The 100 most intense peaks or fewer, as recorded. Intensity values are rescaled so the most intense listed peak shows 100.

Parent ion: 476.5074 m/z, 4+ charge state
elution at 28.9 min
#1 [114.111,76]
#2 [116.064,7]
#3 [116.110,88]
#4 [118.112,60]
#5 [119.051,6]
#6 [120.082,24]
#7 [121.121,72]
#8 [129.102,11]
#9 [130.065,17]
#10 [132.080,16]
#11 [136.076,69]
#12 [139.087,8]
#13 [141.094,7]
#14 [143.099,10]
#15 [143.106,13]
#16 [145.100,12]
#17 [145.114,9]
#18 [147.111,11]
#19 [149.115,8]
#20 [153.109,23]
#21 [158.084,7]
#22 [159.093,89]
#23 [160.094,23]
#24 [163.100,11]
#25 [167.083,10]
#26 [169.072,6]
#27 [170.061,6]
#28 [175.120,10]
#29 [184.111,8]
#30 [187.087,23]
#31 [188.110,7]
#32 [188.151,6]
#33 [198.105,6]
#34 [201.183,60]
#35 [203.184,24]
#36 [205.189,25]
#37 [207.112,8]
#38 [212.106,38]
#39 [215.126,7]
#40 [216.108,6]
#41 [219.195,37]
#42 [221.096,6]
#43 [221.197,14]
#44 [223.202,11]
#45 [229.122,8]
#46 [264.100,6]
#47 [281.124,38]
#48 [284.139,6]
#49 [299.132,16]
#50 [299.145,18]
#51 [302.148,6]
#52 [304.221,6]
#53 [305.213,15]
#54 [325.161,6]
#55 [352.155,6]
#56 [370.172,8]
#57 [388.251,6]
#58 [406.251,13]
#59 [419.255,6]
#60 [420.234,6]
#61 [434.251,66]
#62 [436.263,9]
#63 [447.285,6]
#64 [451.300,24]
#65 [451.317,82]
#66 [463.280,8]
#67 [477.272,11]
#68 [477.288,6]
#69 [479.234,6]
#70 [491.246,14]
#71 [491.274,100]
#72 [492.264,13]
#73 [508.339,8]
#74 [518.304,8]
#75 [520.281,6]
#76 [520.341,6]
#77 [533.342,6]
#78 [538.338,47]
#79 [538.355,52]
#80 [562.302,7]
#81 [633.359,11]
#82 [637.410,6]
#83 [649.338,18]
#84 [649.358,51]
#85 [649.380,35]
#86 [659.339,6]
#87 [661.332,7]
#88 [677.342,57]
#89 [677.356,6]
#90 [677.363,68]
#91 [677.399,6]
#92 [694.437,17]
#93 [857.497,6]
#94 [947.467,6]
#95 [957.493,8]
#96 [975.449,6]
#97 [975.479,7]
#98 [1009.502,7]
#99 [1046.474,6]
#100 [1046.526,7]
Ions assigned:
mz,ion
451.32,y1 +K(+304.21)
538.36,y2 +S
637.41,y3 +V
694.44,y4 +G
857.50,y5 +Y
434.25,b1 +(+304.21)-E
491.27,b2 +G
677.36,b3 +W
975.48,b6 +PNS
1046.53,b7 +A
520.34,y2-H2O
677.40,y4-NH3
659.34,b3-H2O
406.25,a1
463.28,a2
649.36,a3
281.12,internal PNS-H2O
299.13,internal PNS
370.17,internal PNSA
136.08,Y immonium
159.09,W immonium
305.21,cleaved tag
114.11,tag reporter
116.11,tag reporter
118.11,tag reporter
121.12,tag reporter
Rank 1: (+304.21)-EGWPNSAYGVSK(+304.21)
How sure: very high
Mods: an iTRAQ 8-plex tag on the N-terminus and an iTRAQ 8-plex tag on K12; Formula: C72[13C]14H131N21[15N]2O25; Calculated monoisotopic mass: 1902.0097 Da; Mass error: -4.8 ppm; Share of listed intensity explained: 49%; Bonds covered: 9 of 11; Species: Felis catus; Precursor neutral mass: 1902.000 Da; Stretches of unproven order: P4-S6

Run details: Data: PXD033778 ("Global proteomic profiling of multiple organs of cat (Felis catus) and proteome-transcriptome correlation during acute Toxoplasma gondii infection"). Derived from Felis catus. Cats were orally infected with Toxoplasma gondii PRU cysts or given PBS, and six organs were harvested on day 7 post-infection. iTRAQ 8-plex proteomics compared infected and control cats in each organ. Recorded for this sample: time: 7 days post-infection. Enzymatic digestion was performed using trypsin. The measurements were made on TripleTOF 5600.